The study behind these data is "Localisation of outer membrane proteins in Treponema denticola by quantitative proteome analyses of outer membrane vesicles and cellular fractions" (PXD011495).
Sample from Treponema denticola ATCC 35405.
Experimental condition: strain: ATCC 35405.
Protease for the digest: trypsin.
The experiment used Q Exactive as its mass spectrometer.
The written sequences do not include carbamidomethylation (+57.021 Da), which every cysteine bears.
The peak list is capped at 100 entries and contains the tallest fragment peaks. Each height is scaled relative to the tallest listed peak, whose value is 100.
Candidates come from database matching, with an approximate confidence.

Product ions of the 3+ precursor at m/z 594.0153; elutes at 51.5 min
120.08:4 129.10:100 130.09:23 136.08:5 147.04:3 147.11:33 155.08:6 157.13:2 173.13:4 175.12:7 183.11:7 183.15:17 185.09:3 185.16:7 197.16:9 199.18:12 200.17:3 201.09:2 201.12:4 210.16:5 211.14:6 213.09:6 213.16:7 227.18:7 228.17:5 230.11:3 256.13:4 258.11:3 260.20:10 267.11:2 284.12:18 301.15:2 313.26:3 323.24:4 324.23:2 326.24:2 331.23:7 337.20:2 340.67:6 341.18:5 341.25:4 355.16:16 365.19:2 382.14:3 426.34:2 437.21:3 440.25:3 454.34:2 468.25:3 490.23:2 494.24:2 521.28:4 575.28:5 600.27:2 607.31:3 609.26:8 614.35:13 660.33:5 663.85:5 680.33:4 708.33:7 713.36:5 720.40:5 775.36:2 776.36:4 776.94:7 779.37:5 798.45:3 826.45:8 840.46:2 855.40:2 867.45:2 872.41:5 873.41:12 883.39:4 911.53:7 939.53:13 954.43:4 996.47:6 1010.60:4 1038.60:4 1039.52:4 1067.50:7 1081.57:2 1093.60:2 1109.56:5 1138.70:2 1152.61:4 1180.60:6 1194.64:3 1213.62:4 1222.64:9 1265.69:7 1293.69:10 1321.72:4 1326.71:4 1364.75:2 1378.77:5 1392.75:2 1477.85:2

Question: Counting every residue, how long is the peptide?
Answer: It contains 17 residues.

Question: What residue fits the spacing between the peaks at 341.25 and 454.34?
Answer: Observed 113.09, residue mass 113.08, matched to leucine or isoleucine (L/I).

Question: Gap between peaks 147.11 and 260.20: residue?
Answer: Between the peaks lies a gap of 113.09, matching leucine or isoleucine (L/I), for which the residue mass is 113.08.

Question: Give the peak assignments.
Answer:
* 147.11 = y1+
* 260.20 = y2+
* 331.23 = y3+
* 614.35 = y6+
* 521.28 = y10++
* 1213.62 = y12+
* 607.31 = y12++
* 1326.71 = y13+
* 663.85 = y13++
* 720.40 = y14++
* 776.94 = y15++
* 228.17 = b2+
* 341.25 = b3+
* 454.34 = b4+
* 1010.60 = b9+
* 129.10 = y1-H2O+
* 130.09 = y1-NH3+
* 867.45 = y9-H2O+
* 210.16 = b2-H2O+
* 211.14 = b2-NH3+
* 323.24 = b3-H2O+
* 324.23 = b3-NH3+
* 200.17 = a2+
* 313.26 = a3+
* 426.34 = a4+
* 258.11 = int(GEA)
* 284.12 = int(PGE)
* 326.24 = int(VII)
* 355.16 = int(PGEA)
* 468.25 = int(PGEAI)

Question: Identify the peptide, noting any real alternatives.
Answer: KVIIIGDRDGVPGEAIK
P(correct): 99%
Lower-ranked matches: none

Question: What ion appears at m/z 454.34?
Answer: m/z 454.34 is labelled b4+, which refers to the first 4 residues (KVII), charge 1+.

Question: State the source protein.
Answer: Glycine/sarcosine/betaine reductase complex component A (grdA, Q73PQ2), residues 8 to 24.

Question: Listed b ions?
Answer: b2, b3, b4 and b9.